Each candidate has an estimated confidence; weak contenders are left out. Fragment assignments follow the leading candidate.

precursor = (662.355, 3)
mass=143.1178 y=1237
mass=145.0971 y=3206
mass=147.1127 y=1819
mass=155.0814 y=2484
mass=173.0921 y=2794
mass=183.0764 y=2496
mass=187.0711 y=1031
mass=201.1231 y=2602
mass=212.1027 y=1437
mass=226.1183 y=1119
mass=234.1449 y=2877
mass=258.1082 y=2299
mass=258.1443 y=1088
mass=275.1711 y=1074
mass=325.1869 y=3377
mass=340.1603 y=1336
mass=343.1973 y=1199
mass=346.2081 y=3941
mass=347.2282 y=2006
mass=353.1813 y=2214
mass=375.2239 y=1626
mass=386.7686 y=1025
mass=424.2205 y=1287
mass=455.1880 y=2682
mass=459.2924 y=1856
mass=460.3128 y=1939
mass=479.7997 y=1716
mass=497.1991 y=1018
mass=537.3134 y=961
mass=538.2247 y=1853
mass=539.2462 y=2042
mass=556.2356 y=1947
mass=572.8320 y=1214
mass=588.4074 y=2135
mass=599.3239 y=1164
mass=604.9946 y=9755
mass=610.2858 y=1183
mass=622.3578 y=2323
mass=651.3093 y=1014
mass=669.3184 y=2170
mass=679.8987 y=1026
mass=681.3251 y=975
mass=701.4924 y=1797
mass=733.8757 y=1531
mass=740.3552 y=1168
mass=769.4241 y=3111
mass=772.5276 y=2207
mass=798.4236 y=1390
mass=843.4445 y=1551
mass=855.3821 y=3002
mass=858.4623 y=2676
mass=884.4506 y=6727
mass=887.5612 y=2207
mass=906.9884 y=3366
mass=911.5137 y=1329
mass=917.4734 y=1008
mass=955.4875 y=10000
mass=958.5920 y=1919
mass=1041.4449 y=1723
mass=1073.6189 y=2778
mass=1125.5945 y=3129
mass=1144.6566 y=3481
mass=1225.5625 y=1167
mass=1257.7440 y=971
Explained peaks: y1+ at 147.1127; y2+ at 234.1449; y3+ at 347.2282; y4+ at 460.3128; y5+ at 588.4074; y6+ at 701.4924; y7+ at 772.5276; y7++ at 386.7686; y8+ at 887.5612; y9+ at 958.5920; y9++ at 479.7997; y10+ at 1073.6189; y10++ at 537.3134; y11+ at 1144.6566; y11++ at 572.8320; y12+ at 1257.7440; y13++ at 679.8987; y17++ at 858.4623; y18++ at 906.9884; y18+++ at 604.9946; b2+ at 173.0921; b2-H2O+ at 155.0814; a2+ at 145.0971; internal APG at 226.1183; internal PGAN at 340.1603; internal PGAND at 455.1880; internal PGANDT at 556.2356
Peptide matches: {"TAPGANDTLADADALKIISK": 0.99}
Mods: none
Theoretical neutral mass: 1984.0477 Da
Matched intensity: 44%
Cleavages seen: 15 of 19
Protein match: YqeY family protein (PBR_2748, D8DZ35)
Protein's organism: Segatella baroniae
Observed mass: 1984.043 Da
Order taken from the database: T1-A2, G4-D7
Probable co-eluting peptide: EAGLADFYIAQK, 2+, precursor 663.34. Ions: b3+ at 258.1082; y2+ at 275.1711; y3+ at 346.2081; y4+ at 459.2924; y5+ at 622.3578; y6+ at 769.4241; y7+ at 884.4506; y8+ at 955.4875; y10+ at 1125.5945

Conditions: The sample derives from Segatella baroniae B14. Experimental condition: strain: B14; material: cells; medium: M2-B. For digestion, trypsin was used. Peptides were fragmented with HCD and the spectra were recorded on Q Exactive HF.